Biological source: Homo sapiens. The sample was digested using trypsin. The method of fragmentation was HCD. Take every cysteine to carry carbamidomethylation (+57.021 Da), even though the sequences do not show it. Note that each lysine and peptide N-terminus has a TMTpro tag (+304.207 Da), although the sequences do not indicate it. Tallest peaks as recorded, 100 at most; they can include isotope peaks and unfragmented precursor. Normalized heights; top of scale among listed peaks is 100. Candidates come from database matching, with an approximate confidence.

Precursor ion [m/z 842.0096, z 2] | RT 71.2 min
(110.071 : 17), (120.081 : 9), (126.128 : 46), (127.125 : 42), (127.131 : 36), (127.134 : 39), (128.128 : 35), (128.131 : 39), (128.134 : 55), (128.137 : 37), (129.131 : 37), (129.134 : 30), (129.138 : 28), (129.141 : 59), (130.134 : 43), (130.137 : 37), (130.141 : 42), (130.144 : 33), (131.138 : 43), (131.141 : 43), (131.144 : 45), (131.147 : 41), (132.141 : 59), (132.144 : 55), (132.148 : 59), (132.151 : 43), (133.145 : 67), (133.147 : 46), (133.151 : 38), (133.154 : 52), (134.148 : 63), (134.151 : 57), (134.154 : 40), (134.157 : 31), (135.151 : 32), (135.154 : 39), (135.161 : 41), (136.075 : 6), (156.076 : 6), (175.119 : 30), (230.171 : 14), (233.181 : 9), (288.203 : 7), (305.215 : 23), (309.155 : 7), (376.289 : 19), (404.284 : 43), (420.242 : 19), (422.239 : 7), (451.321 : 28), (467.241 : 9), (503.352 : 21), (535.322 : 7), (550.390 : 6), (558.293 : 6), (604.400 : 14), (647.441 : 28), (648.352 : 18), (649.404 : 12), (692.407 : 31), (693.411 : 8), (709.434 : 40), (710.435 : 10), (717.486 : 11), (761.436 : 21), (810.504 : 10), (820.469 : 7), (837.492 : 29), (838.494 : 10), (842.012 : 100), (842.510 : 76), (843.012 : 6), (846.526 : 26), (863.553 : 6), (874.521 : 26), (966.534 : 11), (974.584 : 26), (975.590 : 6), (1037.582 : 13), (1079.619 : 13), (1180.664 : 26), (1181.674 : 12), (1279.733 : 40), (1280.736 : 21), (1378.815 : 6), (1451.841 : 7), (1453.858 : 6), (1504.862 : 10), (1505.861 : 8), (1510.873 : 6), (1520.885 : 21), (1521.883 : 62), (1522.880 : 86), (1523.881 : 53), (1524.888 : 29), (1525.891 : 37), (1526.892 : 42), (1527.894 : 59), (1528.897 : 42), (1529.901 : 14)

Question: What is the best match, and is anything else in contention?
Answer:
1. VVTLEQPPNLLR (0.99)

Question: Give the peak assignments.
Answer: y_1 (175.119) | y_2 (288.203) | y_6 (709.434) | y_7 (837.492) | y_8 (966.534) | y_9 (1079.619) | y_10 (1180.664) | y_11 (1279.733) | b_1 (404.284) | b_2 (503.352) | b_3 (604.400) | b_4 (717.486) | b_5 (846.526) | b_6 (974.584) | y_6-NH3 (692.407) | y_7-NH3 (820.469) | a_1 (376.289) | precursor 2+ (842.012) | PPN internal (309.155) | PPNL internal (422.239) | PPNLL internal (535.322) | tag ion (305.215) | reporter ion (126.128) | reporter ion (127.125) | reporter ion (127.131) | reporter ion (127.134) | reporter ion (128.128) | reporter ion (128.131) | reporter ion (128.134) | reporter ion (128.137) | reporter ion (129.131) | reporter ion (129.134) | reporter ion (129.138) | reporter ion (129.141) | reporter ion (130.134) | reporter ion (130.137) | reporter ion (130.141) | reporter ion (130.144) | reporter ion (131.138) | reporter ion (131.141) | reporter ion (131.144) | reporter ion (131.147) | reporter ion (132.141) | reporter ion (132.144) | reporter ion (132.148) | reporter ion (132.151) | reporter ion (133.145) | reporter ion (133.147) | reporter ion (133.151) | reporter ion (133.154) | reporter ion (134.148) | reporter ion (134.151) | reporter ion (134.154) | reporter ion (134.157) | reporter ion (135.151) | reporter ion (135.154) | reporter ion (135.161) | y_6-NH3 13C (693.411) | y_6 13C (710.435) | y_7 13C (838.494) | precursor 2+ 13C (842.510) | precursor 2+ 13C2 (843.012) | b_6 13C (975.590) | y_10 13C (1181.674) | y_11 13C (1280.736)